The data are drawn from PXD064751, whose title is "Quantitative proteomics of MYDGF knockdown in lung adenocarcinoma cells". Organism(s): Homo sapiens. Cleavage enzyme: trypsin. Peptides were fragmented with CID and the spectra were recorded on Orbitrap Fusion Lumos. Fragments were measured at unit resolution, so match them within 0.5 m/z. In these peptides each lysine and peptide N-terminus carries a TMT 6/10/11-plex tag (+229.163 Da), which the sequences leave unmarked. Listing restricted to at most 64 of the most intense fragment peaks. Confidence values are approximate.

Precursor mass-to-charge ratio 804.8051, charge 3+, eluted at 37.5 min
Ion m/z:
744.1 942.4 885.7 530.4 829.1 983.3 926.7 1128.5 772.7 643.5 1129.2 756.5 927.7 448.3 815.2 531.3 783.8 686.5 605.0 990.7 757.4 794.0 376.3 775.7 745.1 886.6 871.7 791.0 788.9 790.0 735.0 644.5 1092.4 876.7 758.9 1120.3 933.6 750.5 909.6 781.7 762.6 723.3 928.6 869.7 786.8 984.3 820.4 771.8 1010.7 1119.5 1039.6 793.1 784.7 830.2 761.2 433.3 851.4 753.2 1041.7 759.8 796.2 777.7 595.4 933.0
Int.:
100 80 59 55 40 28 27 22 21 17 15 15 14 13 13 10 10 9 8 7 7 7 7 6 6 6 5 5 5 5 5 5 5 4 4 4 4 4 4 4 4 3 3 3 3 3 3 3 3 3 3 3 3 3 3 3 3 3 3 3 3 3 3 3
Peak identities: 376.3 -> y1, 433.3 -> y2, 530.4 -> y3, 643.5 -> y4, 756.5 -> y5, 869.7 -> y6, 926.7 -> y7, 1041.7 -> y8, 781.7 -> y10 2+, 983.3 -> y13 2+, 448.3 -> b1, 595.4 -> b2, 723.3 -> b3, 851.4 -> b4, 686.5 -> b6 2+, 744.1 -> b7 2+, 829.1 -> b9 2+, 885.7 -> b10 2+, 942.4 -> b11 2+, 990.7 -> b12 2+, 772.7 -> b8 2+ or y10-H2O 2+, 531.3 -> y3 isotope, 644.5 -> y4 isotope, 757.4 -> y5 isotope, 927.7 -> y7 isotope
Leading candidate: W(diox)FQQKYDGIILPGK (fairly high, 90%)
Modified residues: dioxidation on W1
Chemical formula: C106[13C]12H181N22[15N]3O28
Precursor error: +4.7 ppm